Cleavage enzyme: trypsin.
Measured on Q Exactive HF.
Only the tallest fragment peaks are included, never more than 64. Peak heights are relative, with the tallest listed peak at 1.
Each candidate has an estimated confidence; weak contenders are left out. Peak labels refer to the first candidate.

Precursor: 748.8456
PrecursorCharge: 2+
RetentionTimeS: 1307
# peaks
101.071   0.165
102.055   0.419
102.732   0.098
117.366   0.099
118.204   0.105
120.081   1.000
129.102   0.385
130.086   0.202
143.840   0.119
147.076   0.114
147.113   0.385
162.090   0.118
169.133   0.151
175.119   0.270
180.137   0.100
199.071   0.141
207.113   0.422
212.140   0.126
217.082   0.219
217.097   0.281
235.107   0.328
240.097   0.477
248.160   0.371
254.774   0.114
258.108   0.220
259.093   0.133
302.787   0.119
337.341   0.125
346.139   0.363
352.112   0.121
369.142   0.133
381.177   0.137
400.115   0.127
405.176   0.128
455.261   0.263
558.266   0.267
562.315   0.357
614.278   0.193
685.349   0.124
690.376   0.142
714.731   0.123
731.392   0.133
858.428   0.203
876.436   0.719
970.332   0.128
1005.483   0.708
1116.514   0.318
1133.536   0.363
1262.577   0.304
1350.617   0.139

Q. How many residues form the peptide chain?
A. It has 13 residues.

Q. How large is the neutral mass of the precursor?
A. Subtract 1.00728 from the m/z and multiply the result by 2: 1495.677 Da.

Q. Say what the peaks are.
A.
- 101.07: imm Q
- 102.06: imm E
- 120.08: imm F
- 129.10: y1-H2O
- 130.09: y1-NH3
- 147.11: y1
- 199.07: SE-H2O internal
- 207.11: a2
- 217.08: SE internal
- 217.10: b2-H2O
- 235.11: b2
- 240.10: EQ-H2O internal
- 248.16: y2
- 258.11: EQ internal
- 259.09: EE internal
- 346.14: b3-H2O
- 558.27: y10-H2O++
- 562.32: y5
- 690.38: y6
- 858.43: y8-H2O
- 876.44: y8
- 1005.48: y9
- 1116.51: y10-NH3
- 1133.54: y10
- 1262.58: y11

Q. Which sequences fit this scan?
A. {"FSEQEEGQSNLTK": "secure"}

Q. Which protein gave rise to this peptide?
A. Vesicle-associated membrane protein 7 (LOC116297589, A0A6P8HZ94, Actinia tenebrosa), residues 117 to 129.

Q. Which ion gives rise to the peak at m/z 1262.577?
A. At m/z 1262.577 the ion is y11, which denotes the last 11 residues (EQEEGQSNLTK), charge 1+.